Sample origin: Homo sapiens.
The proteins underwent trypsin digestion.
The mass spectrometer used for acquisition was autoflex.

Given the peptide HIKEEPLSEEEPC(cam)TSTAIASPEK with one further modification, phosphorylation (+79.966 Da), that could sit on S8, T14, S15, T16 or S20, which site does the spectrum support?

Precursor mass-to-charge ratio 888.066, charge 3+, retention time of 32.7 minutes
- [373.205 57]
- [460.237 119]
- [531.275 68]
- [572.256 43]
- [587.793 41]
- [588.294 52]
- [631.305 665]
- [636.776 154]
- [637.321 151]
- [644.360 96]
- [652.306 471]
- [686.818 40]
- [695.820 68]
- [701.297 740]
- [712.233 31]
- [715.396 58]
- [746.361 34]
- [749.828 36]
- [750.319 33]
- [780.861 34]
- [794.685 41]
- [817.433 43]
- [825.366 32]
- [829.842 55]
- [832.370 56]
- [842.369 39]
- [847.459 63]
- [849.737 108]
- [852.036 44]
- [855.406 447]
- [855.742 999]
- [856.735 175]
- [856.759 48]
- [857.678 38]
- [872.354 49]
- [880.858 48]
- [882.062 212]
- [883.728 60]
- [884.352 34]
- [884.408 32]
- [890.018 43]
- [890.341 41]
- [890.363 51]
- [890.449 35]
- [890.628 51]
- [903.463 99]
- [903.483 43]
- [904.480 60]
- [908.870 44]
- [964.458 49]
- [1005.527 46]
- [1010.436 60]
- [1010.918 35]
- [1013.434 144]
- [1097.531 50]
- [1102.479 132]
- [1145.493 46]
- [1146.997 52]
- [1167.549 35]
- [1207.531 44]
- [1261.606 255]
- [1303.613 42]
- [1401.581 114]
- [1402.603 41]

For y12^2+ at 631.305, b11^2+ at 701.297 and y12 at 1261.606, S8 gives a match and placement on T14 gives none. y12^2+ at 631.305, b11^2+ at 701.297 and y12 at 1261.606 can be explained by S8 but not by S15. y12^2+ at 631.305, b11^2+ at 701.297 and y12 at 1261.606 can be matched with the modification on S8, but not with it on T16. HIKEEPLS(ph)EEEPC(cam)TSTAIASPEK, with S8 as the site.

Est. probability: 99%
Explained peaks: y3 373.205, y4 460.237, y5 531.275, b9^2+ 572.256, b10-H3PO4^2+ 587.793, b10-H3PO4^2+ isotope 588.294, y12^2+ 631.305, b10^2+ 636.776, b5 637.321, y6 644.360, b11-H3PO4^2+ 652.306, y13-H2O^2+ 686.818, y13^2+ 695.820, b11^2+ 701.297, y7 715.396, b12^2+ 749.828, b13-H3PO4^2+ 780.861, b13^2+ 829.842, b7 847.459, p-H3PO4^3+ 855.406, p-H3PO4^3+ isotope 855.742, p-H2O^3+ 882.062, y9 903.483, y18-H3PO4^2+ 964.458, y18^2+ 1013.434, b20^2+ 1145.493, y12 1261.606, b11-H3PO4 1303.613, b11 1401.581